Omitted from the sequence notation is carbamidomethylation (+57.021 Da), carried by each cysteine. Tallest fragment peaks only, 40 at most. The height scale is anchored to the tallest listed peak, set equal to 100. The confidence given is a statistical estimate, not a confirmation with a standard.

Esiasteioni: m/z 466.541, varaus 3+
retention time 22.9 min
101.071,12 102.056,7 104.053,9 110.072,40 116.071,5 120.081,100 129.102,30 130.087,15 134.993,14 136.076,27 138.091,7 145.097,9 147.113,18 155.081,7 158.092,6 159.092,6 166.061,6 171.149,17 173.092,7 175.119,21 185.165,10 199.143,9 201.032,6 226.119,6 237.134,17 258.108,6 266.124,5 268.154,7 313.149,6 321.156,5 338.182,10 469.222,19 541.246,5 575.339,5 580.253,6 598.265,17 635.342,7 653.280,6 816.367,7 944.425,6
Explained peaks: y1 +R = 175.12; y2 +Y = 338.18; y3 +M = 469.22; y4 +E = 598.27; y6 +AF = 816.37; y7 +Q = 944.43; y8++ +H = 541.25; b6 = 653.28; y1-NH3 = 158.09; y2-NH3 = 321.16; y4-H2O = 580.25; internal VH = 237.13; internal HQ = 266.12; Imm-Q = 101.07; Imm-E = 102.06; Imm-M = 104.05; Imm-H = 110.07; Imm-F = 120.08; Imm-Y = 136.08
Candidate sequences:
- GCVHQAFEMYR | confident
Modified residues: only the fixed ones
Monoisotopic mass: 1396.6016 Da
Intensity explained: 61%
Backbone bonds with an ion: 8 of 10
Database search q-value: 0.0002
Protein's organism: Salmo salar
Observed mass: 1396.601 Da
Order not shown by the fragments: G1-V3

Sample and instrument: organism=Salmo salar. The sample: material: blood serum. Digestion of the proteins employed trypsin. Acquired on Q Exactive with HCD.